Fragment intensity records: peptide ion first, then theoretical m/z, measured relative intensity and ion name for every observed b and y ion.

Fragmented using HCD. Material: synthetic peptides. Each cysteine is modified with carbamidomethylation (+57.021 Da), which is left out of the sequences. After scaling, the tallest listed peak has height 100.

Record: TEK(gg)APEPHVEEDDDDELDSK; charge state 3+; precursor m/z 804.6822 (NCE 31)
147.113 | 6 (y1)
231.098 | 19 (b2)
234.145 | 33 (y2)
349.172 | 12 (y3)
462.256 | 7 (y4)
473.235 | 34 (b3)
502.743 | 8 (b8²⁺)
544.273 | 24 (b4)
591.298 | 10 (y5)
681.320 | 2 (b11²⁺)
704.784 | 2 (y12²⁺)
706.325 | 8 (y6)
770.368 | 8 (b6)
773.313 | 14 (y13²⁺)
796.347 | 3 (b13²⁺)
821.352 | 5 (y7)
821.839 | 100 (y14²⁺)
886.361 | 3 (y15²⁺)
934.887 | 88 (y16²⁺)
936.379 | 10 (y8)
970.406 | 68 (y17²⁺)
975.895 | 4 (b16²⁺)
1004.480 | 2 (b8)
1051.406 | 6 (y9)
1091.475 | 27 (y18²⁺)
1180.449 | 8 (y10)
1309.491 | 20 (y11)
1408.560 | 13 (y12)
1642.672 | 4 (y14)

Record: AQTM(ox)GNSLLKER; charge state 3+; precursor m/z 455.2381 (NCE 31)
175.119 | 33 (y1)
200.103 | 62 (b2)
216.632 | 3 (y3²⁺)
273.174 | 8 (y4²⁺)
301.151 | 5 (b3)
304.162 | 29 (y2)
373.232 | 8 (y6²⁺)
430.253 | 11 (y7²⁺)
432.257 | 58 (y3)
458.764 | 66 (y8²⁺)
532.282 | 57 (y9²⁺)
545.341 | 78 (y4)
582.806 | 100 (y10²⁺)
658.425 | 25 (y5)
745.457 | 26 (y6)
859.500 | 15 (y7)
916.521 | 89 (y8)

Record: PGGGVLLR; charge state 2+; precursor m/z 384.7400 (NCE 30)
155.081 | 20 (b2)
175.119 | 35 (y1)
212.103 | 2 (b3)
269.124 | 3 (b4)
288.203 | 6 (y2)
401.287 | 2 (y3)
481.277 | 2 (b6)
557.377 | 5 (y5)
614.398 | 22 (y6)
671.420 | 100 (y7)

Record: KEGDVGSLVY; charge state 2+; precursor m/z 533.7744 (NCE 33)
182.081 | 97 (y1)
258.145 | 4 (b2)
281.150 | 20 (y2)
315.166 | 1 (b3)
337.161 | 3 (b7²⁺)
430.193 | 9 (b4)
529.262 | 15 (b5)
586.283 | 8 (b6)
673.315 | 47 (b7)
786.399 | 100 (b8)
885.468 | 34 (b9)

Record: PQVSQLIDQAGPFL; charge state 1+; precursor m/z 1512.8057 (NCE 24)
325.187 | 5 (b3)
412.219 | 2 (b4)
433.245 | 1 (y4)
504.282 | 1 (y5)
540.278 | 4 (b5)
632.340 | 5 (y6)
653.362 | 16 (b6)
747.367 | 4 (y7)
766.446 | 39 (b7)
860.451 | 8 (y8)
881.473 | 49 (b8)
973.535 | 9 (y9)
1009.531 | 40 (b9)
1080.568 | 100 (b10)
1101.594 | 6 (y10)
1137.590 | 54 (b11)
1188.626 | 10 (y11)
1234.643 | 2 (b12)
1287.694 | 5 (y12)
1381.711 | 35 (b13)

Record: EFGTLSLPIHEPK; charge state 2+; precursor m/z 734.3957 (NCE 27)
244.166 | 36 (y2)
277.118 | 11 (b2)
334.140 | 2 (b3)
373.208 | 9 (y3)
417.248 | 2 (y7²⁺)
435.187 | 13 (b4)
460.764 | 5 (y8²⁺)
510.267 | 13 (y4)
517.306 | 7 (y9²⁺)
548.271 | 5 (b5)
567.830 | 7 (y10²⁺)
596.340 | 24 (y11²⁺)
669.874 | 9 (y12²⁺)
720.404 | 100 (y6)
748.388 | 4 (b7)
833.488 | 25 (y7)
920.520 | 80 (y8)
1033.604 | 36 (y9)
1095.583 | 7 (b10)
1134.652 | 9 (y10)
1191.673 | 31 (y11)
1224.626 | 16 (b11)

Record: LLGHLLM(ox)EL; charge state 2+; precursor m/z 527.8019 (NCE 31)
132.102 | 78 (y1)
227.175 | 51 (b2)
397.733 | 22 (b7²⁺)
421.256 | 97 (b4)
462.255 | 23 (b8²⁺)
534.340 | 74 (b5)
647.424 | 100 (b6)
794.459 | 85 (b7)
828.428 | 63 (y7)
923.502 | 82 (b8)

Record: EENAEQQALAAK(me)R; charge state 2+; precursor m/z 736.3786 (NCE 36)
175.119 | 53 (y1)
259.092 | 26 (b2)
317.230 | 13 (y2)
373.135 | 26 (b3)
386.245 | 4 (y7²⁺)
388.267 | 27 (y3)
444.173 | 17 (b4)
450.275 | 16 (y8²⁺)
459.304 | 46 (y4)
514.796 | 13 (y9²⁺)
550.315 | 25 (y10²⁺)
572.388 | 44 (y5)
573.215 | 7 (b5)
607.336 | 38 (y11²⁺)
643.425 | 76 (y6)
671.857 | 14 (y12²⁺)
701.274 | 2 (b6)
771.484 | 85 (y7)
899.542 | 100 (y8)
900.369 | 3 (b8)
1028.585 | 85 (y9)
1099.622 | 36 (y10)
1213.665 | 25 (y11)

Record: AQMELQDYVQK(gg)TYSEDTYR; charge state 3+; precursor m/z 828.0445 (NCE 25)
175.119 | 7 (y1)
200.103 | 100 (b2)
331.143 | 16 (b3)
338.182 | 3 (y2)
439.230 | 15 (y3)
460.186 | 17 (b4)
467.201 | 2 (y7²⁺)
554.257 | 13 (y4)
573.270 | 10 (b5)
638.794 | 24 (y9²⁺)
683.299 | 17 (y5)
701.329 | 5 (b6)
702.823 | 19 (y10²⁺)
724.846 | 2 (b11²⁺)
752.357 | 14 (y11²⁺)
770.332 | 70 (y6)
775.369 | 2 (b12²⁺)
816.356 | 12 (b7)
833.889 | 13 (y12²⁺)
891.402 | 22 (y13²⁺)
933.395 | 61 (y7)
955.432 | 30 (y14²⁺)
979.419 | 6 (b8)
1011.974 | 48 (y15²⁺)
1034.443 | 66 (y8)
1076.495 | 36 (y16²⁺)
1078.487 | 6 (b9)
1142.015 | 89 (y17²⁺)
1206.546 | 5 (b10)
1276.580 | 27 (y9)
1404.639 | 22 (y10)
1503.707 | 10 (y11)
1666.771 | 4 (y12)
1781.798 | 4 (y13)

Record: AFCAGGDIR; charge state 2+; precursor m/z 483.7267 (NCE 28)
175.119 | 5 (y1)
219.113 | 26 (b2)
288.203 | 59 (y2)
374.674 | 53 (y7²⁺)
379.143 | 25 (b3)
403.230 | 2 (y3)
448.208 | 9 (y8²⁺)
450.181 | 2 (b4)
460.251 | 7 (y4)
517.273 | 67 (y5)
588.310 | 83 (y6)
748.341 | 100 (y7)

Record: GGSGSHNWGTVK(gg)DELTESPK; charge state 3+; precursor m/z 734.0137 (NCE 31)
115.050 | 4 (b2)
147.113 | 11 (y1)
202.082 | 3 (b3)
244.166 | 41 (y2)
331.198 | 28 (y3)
460.240 | 8 (y4)
471.197 | 6 (b10²⁺)
483.195 | 11 (b6)
561.288 | 33 (y5)
580.793 | 33 (y9²⁺)
597.238 | 17 (b7)
630.328 | 14 (y10²⁺)
641.800 | 10 (b12²⁺)
674.372 | 27 (y6)
699.313 | 6 (b13²⁺)
783.317 | 22 (b8)
802.402 | 5 (y13²⁺)
803.415 | 37 (y7)
820.377 | 4 (b15²⁺)
840.338 | 17 (b9)
870.900 | 3 (b16²⁺)
918.441 | 100 (y8)
927.953 | 5 (y15²⁺)
941.386 | 31 (b10)
971.469 | 5 (y16²⁺)
999.979 | 4 (y17²⁺)
1040.454 | 37 (b11)
1043.495 | 4 (y18²⁺)
1160.579 | 38 (y9)
1259.648 | 4 (y10)
1417.717 | 3 (y12)

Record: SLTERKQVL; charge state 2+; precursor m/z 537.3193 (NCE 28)
132.102 | 9 (y1)
201.123 | 46 (b2)
231.170 | 22 (y2)
302.171 | 8 (b3)
359.229 | 6 (y3)
422.238 | 43 (b7²⁺)
437.261 | 51 (y7²⁺)
471.772 | 100 (b8²⁺)
487.324 | 5 (y4)
493.803 | 13 (y8²⁺)
587.315 | 6 (b5)
643.425 | 58 (y5)
715.410 | 32 (b6)
772.468 | 15 (y6)
843.468 | 26 (b7)
873.515 | 72 (y7)